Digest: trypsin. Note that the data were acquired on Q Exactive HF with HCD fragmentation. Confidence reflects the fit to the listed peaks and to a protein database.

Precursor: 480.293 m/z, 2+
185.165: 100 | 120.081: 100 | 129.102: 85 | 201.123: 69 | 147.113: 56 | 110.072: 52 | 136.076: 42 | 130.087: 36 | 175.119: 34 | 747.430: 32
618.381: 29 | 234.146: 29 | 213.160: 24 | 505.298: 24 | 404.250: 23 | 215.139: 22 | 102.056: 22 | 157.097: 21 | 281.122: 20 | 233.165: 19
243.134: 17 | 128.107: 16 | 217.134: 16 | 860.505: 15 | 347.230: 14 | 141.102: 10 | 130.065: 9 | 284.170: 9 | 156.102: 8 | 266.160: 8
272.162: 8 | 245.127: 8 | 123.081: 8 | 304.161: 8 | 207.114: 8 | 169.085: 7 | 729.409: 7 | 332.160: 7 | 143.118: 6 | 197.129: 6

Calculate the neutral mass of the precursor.
958.571 Da, from (m/z − 1.00728) × 2.

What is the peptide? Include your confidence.
  VLELTGLSK (secure)

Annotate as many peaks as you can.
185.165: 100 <a2+> | 120.081: 100 <unknown> | 129.102: 85 <y1-H2O+> | 201.123: 69 <unknown> | 147.113: 56 <y1+> | 110.072: 52 <unknown> | 136.076: 42 <unknown> | 130.087: 36 <y1-NH3+> | 175.119: 34 <unknown> | 747.430: 32 <y7+>
618.381: 29 <y6+> | 234.146: 29 <y2+> | 213.160: 24 <b2+> | 505.298: 24 <y5+> | 404.250: 23 <y4+> | 215.139: 22 <unknown> | 102.056: 22 <imm E> | 157.097: 21 <unknown> | 281.122: 20 <unknown> | 233.165: 19 <unknown>
243.134: 17 <unknown> | 128.107: 16 <unknown> | 217.134: 16 <unknown> | 860.505: 15 <y8+> | 347.230: 14 <y3+> | 141.102: 10 <unknown> | 130.065: 9 <unknown> | 284.170: 9 <unknown> | 156.102: 8 <unknown> | 266.160: 8 <unknown>
272.162: 8 <internal LTG> | 245.127: 8 <unknown> | 123.081: 8 <unknown> | 304.161: 8 <unknown> | 207.114: 8 <unknown> | 169.085: 7 <unknown> | 729.409: 7 <y7-H2O+> | 332.160: 7 <unknown> | 143.118: 6 <unknown> | 197.129: 6 <unknown>